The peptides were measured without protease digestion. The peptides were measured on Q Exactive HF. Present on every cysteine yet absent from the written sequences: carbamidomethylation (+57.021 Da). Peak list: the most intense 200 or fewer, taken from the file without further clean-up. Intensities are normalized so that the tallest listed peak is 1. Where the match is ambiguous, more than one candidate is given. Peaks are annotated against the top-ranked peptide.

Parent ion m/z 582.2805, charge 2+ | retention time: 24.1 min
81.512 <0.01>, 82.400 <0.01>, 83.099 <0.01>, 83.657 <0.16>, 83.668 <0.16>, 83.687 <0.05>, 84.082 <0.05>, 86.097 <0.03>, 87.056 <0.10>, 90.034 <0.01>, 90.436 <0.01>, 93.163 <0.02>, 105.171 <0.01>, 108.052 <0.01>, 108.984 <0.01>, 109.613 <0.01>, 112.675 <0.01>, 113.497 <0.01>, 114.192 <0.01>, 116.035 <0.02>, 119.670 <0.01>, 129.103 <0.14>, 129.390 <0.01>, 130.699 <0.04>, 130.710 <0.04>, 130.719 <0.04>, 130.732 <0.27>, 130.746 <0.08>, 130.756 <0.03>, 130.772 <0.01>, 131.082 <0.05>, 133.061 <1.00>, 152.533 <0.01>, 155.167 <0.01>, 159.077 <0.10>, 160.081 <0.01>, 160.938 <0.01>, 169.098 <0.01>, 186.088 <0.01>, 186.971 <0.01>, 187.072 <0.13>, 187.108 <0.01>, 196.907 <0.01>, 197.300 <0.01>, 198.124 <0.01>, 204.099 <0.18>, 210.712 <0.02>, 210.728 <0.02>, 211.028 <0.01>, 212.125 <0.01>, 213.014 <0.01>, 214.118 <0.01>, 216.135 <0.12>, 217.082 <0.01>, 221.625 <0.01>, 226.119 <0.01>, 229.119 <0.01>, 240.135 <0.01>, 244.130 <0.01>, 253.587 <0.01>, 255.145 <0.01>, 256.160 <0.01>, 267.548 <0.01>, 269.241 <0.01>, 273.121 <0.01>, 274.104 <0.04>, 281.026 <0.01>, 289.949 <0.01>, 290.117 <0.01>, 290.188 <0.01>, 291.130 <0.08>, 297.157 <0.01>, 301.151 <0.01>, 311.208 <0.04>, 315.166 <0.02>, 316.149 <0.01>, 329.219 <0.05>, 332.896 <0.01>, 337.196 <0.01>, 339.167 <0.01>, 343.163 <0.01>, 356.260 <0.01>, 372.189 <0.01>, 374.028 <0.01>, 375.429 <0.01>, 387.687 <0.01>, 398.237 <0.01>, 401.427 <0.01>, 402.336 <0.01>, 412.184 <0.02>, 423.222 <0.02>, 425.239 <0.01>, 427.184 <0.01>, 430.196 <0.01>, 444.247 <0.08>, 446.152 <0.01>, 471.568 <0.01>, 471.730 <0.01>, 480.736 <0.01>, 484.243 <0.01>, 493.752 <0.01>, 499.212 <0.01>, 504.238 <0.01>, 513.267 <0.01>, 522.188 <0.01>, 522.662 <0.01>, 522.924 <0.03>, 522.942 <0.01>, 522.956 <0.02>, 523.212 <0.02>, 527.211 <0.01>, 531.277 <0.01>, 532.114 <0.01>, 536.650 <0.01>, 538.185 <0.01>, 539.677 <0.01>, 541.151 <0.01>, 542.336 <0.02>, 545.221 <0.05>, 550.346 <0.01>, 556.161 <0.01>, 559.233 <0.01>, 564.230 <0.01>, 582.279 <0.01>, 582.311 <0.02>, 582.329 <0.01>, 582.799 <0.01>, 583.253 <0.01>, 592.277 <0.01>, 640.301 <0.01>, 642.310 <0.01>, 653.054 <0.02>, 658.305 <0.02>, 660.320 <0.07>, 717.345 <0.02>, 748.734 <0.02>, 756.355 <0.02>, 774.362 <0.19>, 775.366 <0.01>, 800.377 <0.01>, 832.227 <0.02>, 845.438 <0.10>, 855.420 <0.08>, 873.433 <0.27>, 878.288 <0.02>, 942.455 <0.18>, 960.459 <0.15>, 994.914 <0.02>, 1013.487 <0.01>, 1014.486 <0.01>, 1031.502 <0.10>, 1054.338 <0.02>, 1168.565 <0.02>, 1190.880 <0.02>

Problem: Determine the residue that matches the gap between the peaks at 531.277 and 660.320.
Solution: With a residue mass of 129.043, glutamate (E) matches the gap of 129.043.

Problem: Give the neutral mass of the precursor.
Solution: The value is 1162.546 Da, the product of (m/z − 1.00728) and 2.

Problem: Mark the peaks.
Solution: y1 at 133.06, b9 at 873.43, b8 at 774.36, b10-18 at 942.46, y2 at 204.10, b10 at 960.46, y2-17 at 187.07, b2 at 216.14, Imm-N at 87.06, int SA at 159.08, b11 at 1031.50, a9 at 845.44, y3 at 291.13, b9-18 at 855.42, b4 at 444.25, b6 at 660.32, b3 at 329.22, int SA-28 at 131.08, Imm-K-17 at 84.08, y3-17 at 274.10, b3-18 at 311.21, Imm-L/I at 86.10, b7 at 717.35, y1-17 at 116.04, b8-18 at 756.36, int GVSA at 315.17, int IDS at 316.15, p^2+ at 582.28, b5 at 531.28, b10^2+ at 480.74, b6-18 at 642.31, y5-17 at 430.20, b10-18^2+ at 471.73, b5-18 at 513.27, int SA isotope at 160.08, int SE at 217.08, b11-18 at 1013.49, y2-18 at 186.09, b2-18 at 198.12, int GGVS at 301.15, int GVS-18 at 226.12, int VS-18 at 169.10, int EGGV at 343.16, int ID at 229.12, y6 at 504.24, b8^2+ at 387.69, y3-18 at 273.12, int GVS at 244.13, y4-18 at 372.19, int GGV at 214.12, int VS at 187.11, b8 isotope at 775.37

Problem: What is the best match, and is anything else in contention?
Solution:
1. SKIDSEGGVSAN (99%)

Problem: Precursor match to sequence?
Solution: Error in ppm: -0.1 (calculated m/z 582.2806).

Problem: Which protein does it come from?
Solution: Peroxisomal multifunctional enzyme type 2 (HSD17B4, P51659), residues 300 to 311.

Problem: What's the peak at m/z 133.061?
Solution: m/z: 133.061 | Ion: y1 | Description: the last residue (N), charge 1+

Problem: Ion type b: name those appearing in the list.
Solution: b2, b3, b4, b5, b6, b7, b8, b9, b10 and b11.